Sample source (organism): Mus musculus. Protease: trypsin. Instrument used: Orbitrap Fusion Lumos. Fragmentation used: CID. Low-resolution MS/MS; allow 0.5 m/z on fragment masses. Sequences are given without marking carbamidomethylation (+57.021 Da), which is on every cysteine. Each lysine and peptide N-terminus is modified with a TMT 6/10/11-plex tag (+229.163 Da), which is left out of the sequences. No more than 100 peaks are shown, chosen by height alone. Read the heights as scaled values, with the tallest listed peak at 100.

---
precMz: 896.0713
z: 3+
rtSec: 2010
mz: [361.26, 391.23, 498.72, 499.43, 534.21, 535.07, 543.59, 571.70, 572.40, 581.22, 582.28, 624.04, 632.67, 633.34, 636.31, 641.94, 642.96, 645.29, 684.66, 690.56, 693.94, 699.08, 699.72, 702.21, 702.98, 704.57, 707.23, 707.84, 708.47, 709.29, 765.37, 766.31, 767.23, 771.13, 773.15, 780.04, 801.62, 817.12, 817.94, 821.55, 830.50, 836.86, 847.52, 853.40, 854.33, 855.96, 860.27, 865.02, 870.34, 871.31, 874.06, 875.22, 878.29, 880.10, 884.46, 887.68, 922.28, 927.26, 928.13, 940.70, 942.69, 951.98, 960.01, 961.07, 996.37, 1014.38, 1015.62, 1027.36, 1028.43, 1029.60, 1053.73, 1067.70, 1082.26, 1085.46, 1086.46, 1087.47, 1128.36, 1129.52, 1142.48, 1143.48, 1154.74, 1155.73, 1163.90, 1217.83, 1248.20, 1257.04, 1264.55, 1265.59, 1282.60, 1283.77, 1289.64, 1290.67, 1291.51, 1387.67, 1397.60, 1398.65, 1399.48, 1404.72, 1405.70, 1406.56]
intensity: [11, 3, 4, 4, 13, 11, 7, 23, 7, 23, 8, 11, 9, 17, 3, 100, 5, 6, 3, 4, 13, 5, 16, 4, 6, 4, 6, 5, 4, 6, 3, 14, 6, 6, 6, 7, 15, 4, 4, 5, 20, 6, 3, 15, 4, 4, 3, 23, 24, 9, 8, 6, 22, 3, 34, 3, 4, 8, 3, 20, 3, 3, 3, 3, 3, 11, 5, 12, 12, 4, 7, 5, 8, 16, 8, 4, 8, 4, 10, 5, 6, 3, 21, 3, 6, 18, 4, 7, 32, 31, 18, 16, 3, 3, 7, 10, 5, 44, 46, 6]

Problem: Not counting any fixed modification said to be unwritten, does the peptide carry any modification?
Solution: No, there is none to report.

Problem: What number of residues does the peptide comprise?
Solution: 23 residues.

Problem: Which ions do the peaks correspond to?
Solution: y2+ = 361.26, y4+ = 581.22, y5+ = 709.29, y6+ = 766.31, y7+ = 853.40, y9+ = 1027.36, y10+ = 1128.36, y12+ = 1282.60, y12++ = 641.94, y13+ = 1397.60, y13++ = 699.72, y15++ = 801.62, y16++ = 836.86, b3+ = 636.31, b4+ = 707.23, b5+ = 870.34, b6+ = 927.26, b7+ = 1014.38, b8+ = 1085.46, b9+ = 1142.48, b10+ = 1289.64, b11+ = 1404.72, b14++ = 830.50, b15++ = 874.06, b20++ = 1082.26, b21++ = 1163.90, b22++ = 1257.04, b11-H2O++ = 693.94, b15-H2O++ = 865.02, y4+ iso1 = 582.28, y6+ iso1 = 767.23, y7+ iso1 = 854.33, b5+ iso1 = 871.31, b6+ iso1 = 928.13, b8+ iso1 = 1086.46, y10+ iso1 = 1129.52, b9+ iso1 = 1143.48, y12+ iso1 = 1283.77, b10+ iso1 = 1290.67, b11+ iso1 = 1405.70

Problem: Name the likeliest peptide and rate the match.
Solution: QYDAYGSAGFDPGTSSSGQGYWR, 99%

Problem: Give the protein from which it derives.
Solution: DnaJ homolog subfamily A member 3, mitochondrial (Dnaja3, Q99M87), residues 153 to 175.

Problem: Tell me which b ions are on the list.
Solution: b3, b4, b5, b6, b7, b8, b9, b10, b11, b14, b15, b20, b21 and b22.

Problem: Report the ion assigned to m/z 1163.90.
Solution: Identity of m/z 1163.90: b21++ - the first 21 residues (QYDAYGSAGFDPGTSSSGQGY), charge 2+.

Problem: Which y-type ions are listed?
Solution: y2, y4, y5, y6, y7, y9, y10, y12, y13, y15 and y16.